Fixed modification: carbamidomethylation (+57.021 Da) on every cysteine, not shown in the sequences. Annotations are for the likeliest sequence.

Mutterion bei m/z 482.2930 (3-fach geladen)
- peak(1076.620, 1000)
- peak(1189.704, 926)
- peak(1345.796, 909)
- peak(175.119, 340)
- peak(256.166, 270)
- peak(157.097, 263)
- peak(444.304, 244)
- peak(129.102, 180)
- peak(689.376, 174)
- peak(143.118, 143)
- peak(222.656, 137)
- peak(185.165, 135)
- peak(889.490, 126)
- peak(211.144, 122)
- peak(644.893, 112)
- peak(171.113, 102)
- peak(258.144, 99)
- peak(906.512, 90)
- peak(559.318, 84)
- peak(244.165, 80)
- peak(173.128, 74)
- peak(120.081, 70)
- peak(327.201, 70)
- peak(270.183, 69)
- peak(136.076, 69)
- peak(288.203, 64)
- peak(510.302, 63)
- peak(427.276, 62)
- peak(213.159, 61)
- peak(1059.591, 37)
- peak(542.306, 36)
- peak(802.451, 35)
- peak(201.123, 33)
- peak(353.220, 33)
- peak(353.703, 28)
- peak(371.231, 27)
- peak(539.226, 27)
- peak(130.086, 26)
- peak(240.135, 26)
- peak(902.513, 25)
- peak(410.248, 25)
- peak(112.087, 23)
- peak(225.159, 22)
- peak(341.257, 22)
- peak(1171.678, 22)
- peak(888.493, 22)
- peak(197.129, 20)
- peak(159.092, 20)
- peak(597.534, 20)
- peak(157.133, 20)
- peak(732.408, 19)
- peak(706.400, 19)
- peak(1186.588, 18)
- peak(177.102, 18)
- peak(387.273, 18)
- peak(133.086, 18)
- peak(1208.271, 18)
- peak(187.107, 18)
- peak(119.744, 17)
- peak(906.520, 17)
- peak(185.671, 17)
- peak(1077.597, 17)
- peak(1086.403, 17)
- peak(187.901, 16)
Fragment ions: Imm-R-NH3 (112.09), Imm-F (120.08), a2 (129.10), internal IG-CO (143.12), b2 (157.10), internal IG (171.11), internal LS-CO (173.13), y1 (175.12), internal VI-CO (185.17), internal LS (201.12), internal VI (213.16), y3++ (222.66), internal GLS-H2O (240.14), b3 (256.17), internal GLS (258.14), internal GVI (270.18), internal GVIG (327.20), y5++ (353.70), internal IGLS (371.23), y6++ (410.25), y3-NH3 (427.28), y3 (444.30), y8++ (510.30), y4-NH3 (542.31), y11++ (644.89), y5-NH3 (689.38), y5 (706.40), y6-NH3 (802.45), y7-NH3 (889.49), y7 (906.51), y9-NH3 (1059.59), y9 (1076.62), y10 (1189.70), y12 (1345.80)
Rank 1: VGVIGLSLFDLRR (99%)
Mods: none
Chemical formula: C66H113N19O17
Calculated monoisotopic mass: 1443.8562 Da
Error: +0.7 ppm
Bond coverage: 10 of 12
Source protein: Gfo/Idh/MocA-like oxidoreductase N-terminal domain-containing protein (BJF96_g6071, A0A2J8C1F0)
Position in protein: 31-43
Species: Verticillium dahliae

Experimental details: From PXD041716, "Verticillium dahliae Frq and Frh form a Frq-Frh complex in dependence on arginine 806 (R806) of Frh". Species sampled: Verticillium dahliae JR2. Experimental condition: strain: JR2; material: mycelium; medium: simulated xylem medium; time: 2 days; extract: GFP pull-down eluate. The digestion used trypsin. The instrument used was Q Exactive HF. Fragments with a clear isotope pattern were recalculated as singly charged ions.